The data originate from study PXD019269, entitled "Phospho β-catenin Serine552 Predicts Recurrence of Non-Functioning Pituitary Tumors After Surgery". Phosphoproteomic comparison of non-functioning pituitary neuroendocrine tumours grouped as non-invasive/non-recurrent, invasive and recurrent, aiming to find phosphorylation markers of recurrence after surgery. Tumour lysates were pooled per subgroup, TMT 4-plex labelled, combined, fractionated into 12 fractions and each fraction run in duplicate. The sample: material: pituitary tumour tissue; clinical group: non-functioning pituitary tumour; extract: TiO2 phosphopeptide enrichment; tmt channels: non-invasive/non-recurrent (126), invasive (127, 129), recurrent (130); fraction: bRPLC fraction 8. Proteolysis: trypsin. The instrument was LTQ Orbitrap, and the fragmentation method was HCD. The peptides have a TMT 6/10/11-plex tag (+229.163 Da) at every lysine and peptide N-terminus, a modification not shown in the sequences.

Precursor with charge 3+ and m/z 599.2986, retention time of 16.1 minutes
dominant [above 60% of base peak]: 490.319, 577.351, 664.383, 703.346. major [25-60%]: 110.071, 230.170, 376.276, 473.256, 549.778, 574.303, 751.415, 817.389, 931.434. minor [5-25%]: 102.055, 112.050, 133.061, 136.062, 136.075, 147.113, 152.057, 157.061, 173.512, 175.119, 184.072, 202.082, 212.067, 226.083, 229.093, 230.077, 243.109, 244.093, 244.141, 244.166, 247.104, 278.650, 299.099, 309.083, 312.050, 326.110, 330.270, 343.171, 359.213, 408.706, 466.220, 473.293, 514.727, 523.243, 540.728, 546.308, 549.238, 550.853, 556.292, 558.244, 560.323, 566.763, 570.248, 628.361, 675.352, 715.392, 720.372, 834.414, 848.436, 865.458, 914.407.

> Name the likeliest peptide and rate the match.
ENTENNNSSSNK
Conf.: 99%

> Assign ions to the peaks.
y3 (577.351) | y4 (664.383) | b4 (703.346) | y2 (490.319) | tag ion (230.170) | y1 (376.276) | b5 (817.389) | b3 (574.303) | y5 (751.415) | b2 (473.256) | b6 (931.434) | int NS (202.082) | b3-18 (556.292) | b1 (359.213) | a4 (675.352) | int EN-18 (226.083) | int NN (229.093) | int NS-18 (184.072) | a3 (546.308) | imm E (102.055) | y2-17 (473.293) | b6-17 (914.407) | y3-17 (560.323) | y6-17 (848.436) | y6 (865.458) | int EN (244.093)

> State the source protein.
Homeobox protein SIX1 (SIX1, Q15475), residues 188 to 199.

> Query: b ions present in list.
b1, b2, b3, b4, b5 and b6.

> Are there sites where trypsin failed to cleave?
No missed cleavages.